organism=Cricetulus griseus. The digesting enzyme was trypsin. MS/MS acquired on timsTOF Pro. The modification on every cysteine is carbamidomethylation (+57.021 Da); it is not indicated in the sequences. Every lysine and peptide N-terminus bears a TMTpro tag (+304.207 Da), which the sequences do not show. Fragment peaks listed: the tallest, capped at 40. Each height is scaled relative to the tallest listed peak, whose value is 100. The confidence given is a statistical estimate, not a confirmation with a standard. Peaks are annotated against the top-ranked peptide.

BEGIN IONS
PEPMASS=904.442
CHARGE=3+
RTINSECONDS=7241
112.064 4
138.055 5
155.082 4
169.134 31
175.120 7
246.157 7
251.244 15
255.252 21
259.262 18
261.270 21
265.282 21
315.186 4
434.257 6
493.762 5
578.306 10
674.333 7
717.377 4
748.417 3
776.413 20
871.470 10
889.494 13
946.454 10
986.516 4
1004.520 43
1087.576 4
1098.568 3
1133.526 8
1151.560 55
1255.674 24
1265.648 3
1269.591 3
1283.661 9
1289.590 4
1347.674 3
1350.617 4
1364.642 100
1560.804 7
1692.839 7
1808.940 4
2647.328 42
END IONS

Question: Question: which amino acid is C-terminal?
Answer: The residue is arginine (R).

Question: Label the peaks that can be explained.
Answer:
| m/z | ion |
|---|---|
| 175.120 | y1 |
| 246.157 | y2 |
| 717.377 | y6 |
| 946.454 | y8 |
| 1364.642 | y12 |
| 434.257 | b1 |
| 578.306 | b3 |
| 776.413 | b5 |
| 889.494 | b6 |
| 1004.520 | b7 |
| 1151.560 | b8 |
| 1347.674 | b10 |
| 871.470 | b6-18 |
| 986.516 | b7-18 |
| 1133.526 | b8-18 |
| 748.417 | a5 |
| 155.082 | int. GP |

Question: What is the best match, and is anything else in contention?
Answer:
- ESGPTLDM[+15.9949]PVPSSFNDITQEAR 99%

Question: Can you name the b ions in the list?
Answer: b1, b3, b5, b6, b7, b8 and b10.

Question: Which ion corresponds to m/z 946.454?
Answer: Ion: y8. m/z: 946.454. Corresponds to the last 8 residues (NDITQEAR), charge 1+.

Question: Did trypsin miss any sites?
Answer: Missed sites: 0.